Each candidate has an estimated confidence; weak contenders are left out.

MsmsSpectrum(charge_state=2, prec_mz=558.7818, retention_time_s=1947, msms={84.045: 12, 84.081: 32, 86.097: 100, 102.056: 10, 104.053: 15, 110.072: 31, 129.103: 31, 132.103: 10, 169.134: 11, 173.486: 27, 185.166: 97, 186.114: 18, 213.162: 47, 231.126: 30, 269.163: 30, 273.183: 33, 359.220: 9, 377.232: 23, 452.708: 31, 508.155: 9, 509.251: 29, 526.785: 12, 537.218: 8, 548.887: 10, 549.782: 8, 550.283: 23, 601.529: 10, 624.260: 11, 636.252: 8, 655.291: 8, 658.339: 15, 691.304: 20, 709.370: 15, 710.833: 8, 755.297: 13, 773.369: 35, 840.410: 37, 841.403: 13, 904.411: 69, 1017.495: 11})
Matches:
* VLMDNM(+15.99)KHL 0.99
Modified residues: oxidation on M6; Share of listed intensity explained: 65%; Backbone bonds with an ion: 6 of 8; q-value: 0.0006; Taxon: Homo sapiens; Stretches of unproven order: N5-K7
Assigned peaks: y1 132.103, y2 269.163, y5 658.339, y6 773.369, y7 904.411, y7^2 452.708, y8 1017.495, y8^2 509.251, b2 213.162, y6-CH4SO 709.370, y7-CH4SO 840.410, a2 185.166, p-CH4SO^2 526.785, p-H2O^2 549.782, internal-MDNM(+15.99) 508.155, Imm-K-NH3 84.081, Imm-L/I 86.097, Imm-M 104.053, Imm-H 110.072

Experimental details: The sample was obtained from Homo sapiens. Experimental condition: run type: fraction series; strain: SK-N-MC expressing HLA-A*02:01; material: cells; health: Ewing sarcoma; treatment: interferon gamma; dose: 100 IU/mL; time: 24 h; extract: HLA class I peptides (bb7.2 immunoprecipitation); fraction: 9. Digestion enzyme: none used. Fragmentation: HCD; instrument: Orbitrap Fusion.